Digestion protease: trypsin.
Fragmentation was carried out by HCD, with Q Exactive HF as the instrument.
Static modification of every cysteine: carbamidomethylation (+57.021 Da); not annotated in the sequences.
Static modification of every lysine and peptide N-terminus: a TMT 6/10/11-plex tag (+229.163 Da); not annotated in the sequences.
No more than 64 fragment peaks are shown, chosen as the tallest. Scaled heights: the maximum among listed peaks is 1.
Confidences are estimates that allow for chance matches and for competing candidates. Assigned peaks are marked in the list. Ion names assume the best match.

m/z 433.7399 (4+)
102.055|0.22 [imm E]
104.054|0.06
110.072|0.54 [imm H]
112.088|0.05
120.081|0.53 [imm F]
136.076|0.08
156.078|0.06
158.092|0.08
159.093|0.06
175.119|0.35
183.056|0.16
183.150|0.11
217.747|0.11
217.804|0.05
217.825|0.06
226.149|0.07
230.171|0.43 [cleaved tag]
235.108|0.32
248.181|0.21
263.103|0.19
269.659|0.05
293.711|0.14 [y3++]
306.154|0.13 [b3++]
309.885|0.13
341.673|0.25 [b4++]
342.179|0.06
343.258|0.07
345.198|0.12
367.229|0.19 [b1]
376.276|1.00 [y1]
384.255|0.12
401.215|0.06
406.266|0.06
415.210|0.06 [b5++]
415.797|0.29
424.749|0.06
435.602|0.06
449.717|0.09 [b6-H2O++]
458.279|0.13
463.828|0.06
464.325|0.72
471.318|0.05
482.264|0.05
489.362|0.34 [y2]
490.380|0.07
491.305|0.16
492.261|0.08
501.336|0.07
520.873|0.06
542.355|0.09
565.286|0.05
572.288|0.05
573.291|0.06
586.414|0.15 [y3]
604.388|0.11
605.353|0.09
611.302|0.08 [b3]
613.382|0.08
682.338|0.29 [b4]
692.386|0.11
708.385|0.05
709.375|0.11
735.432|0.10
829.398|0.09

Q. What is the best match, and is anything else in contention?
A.
1. HDEAFSTEPLK: 99%

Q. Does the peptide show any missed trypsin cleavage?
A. The peptide contains none.

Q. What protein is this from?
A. Kinesin-like protein KIF1A (Kif1a, F1M4A4), residues 1037 to 1047; number of other genes with the same peptide: 2.

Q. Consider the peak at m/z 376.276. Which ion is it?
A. The ion at m/z 376.276 is y1, corresponding to the last residue (K), charge 1+.

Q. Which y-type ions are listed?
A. y1, y2 and y3.